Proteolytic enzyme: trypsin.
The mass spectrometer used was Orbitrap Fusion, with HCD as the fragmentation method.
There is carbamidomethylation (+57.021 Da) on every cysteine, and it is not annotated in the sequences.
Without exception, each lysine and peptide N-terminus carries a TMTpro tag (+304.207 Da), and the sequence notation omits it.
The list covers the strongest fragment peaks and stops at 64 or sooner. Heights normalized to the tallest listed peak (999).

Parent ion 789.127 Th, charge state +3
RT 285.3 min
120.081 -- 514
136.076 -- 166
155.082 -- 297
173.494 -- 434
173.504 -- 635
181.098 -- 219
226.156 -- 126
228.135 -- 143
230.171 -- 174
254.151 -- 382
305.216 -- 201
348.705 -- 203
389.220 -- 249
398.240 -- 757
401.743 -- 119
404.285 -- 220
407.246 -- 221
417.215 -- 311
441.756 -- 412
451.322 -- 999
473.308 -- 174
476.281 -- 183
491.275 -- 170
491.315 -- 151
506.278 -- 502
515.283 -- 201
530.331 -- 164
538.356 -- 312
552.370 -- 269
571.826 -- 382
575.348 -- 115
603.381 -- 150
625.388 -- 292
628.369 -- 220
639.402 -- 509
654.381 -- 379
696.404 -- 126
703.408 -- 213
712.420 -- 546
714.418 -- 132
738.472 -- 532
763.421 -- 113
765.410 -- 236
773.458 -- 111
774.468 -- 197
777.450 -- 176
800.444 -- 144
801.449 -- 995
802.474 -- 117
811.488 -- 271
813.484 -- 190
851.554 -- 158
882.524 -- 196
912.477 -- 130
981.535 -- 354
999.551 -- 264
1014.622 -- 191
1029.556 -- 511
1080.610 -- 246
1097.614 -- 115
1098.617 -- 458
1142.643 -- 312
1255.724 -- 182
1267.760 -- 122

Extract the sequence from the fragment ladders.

The 3+ precursor ion, m/z 789.127, has neutral mass 2364.359 Da.

The y ions, taken from the C-terminus, build up from water plus a proton (19.018):
y1 451.322: +432.304 = K(+304.21)
y2 552.370: +101.048 = T
y3 639.402: +87.032 = S
y4 738.472: +99.070 = V
y5 851.554: +113.082 = L/I
y6 1014.622: +163.068 = Y
y ion 1267.760: +253.138 = possibly P + R
From: last y ion; to: whole peptide (MH+); difference: 1097.61 = a gap (residues unknown)

Take a proton (1.007) as the start and read the b series from the N-terminus:
b1 404.285: +403.278 = V with the terminal +304.21
b2 491.315: +87.030 = S
b3 654.381: +163.066 = Y
b4 801.449: +147.068 = F
b6 999.551: +198.102 = possibly P + T
b7 1098.617: +99.066 = V

So far the sequence reads VSYF[198.102 Da]V[253.138 Da]YLVSTK, with masses in place of the unread parts. I and L are not distinguished.

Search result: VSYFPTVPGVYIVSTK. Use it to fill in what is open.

PT weighs 198.100, for the gap of 198.102.
PGV weighs 253.143, for the gap of 253.138.
Peptide mass: 2364.359 Da (calculated).

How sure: very high, 99%
Annotated peaks: 120.081 F immonium, 136.076 Y immonium, 254.151 int. VPG, 305.216 tag ion, 404.285 b1, 417.215 int. PGVY, 451.322 y1, 473.308 b2-18, 491.315 b2, 552.370 y2, 639.402 y3, 654.381 b3, 738.472 y4, 773.458 a4, 801.449 b4, 851.554 y5, 999.551 b6, 1014.622 y6, 1080.610 b7-18, 1098.617 b7, 1267.760 y9